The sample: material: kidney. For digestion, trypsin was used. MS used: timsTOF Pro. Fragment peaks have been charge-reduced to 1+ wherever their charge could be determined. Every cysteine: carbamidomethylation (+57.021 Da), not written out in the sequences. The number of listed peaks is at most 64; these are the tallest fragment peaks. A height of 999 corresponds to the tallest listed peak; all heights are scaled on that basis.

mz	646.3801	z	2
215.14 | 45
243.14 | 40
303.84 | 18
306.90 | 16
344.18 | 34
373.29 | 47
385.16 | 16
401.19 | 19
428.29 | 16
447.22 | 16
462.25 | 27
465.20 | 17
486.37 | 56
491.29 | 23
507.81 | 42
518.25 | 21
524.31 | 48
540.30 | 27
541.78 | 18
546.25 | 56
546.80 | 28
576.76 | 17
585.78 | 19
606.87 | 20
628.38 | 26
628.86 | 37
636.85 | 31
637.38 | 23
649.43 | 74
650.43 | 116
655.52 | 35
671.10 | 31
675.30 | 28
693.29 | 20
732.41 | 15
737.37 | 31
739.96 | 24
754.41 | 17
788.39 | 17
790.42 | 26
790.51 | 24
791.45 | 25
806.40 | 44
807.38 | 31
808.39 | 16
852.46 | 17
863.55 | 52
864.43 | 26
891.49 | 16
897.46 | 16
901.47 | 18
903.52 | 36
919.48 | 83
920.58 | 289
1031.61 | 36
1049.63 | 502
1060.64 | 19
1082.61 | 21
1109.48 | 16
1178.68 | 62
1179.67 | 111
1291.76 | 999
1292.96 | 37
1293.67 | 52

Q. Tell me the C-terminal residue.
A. K, that is, lysine.

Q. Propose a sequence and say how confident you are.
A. LEEGK[hydroxyisobutyryl]YLILK [good, 90%]

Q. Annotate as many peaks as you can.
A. 486.37 y(4) | 649.43 y(5) +Y | 863.55 y(6) +K[hydroxyisobutyryl] | 920.58 y(7) +G | 1049.63 y(8) +E | 1178.68 y(9) +E | 243.14 b(2) +LE | 806.40 b(6) | 919.48 b(7) +L | 1031.61 y(8)-H2O | 788.39 b(6)-H2O | 901.47 b(7)-H2O | 215.14 a(2) | 344.18 a(3) | 891.49 a(7) | 637.38 prec-H2O^2 | 1291.76 prec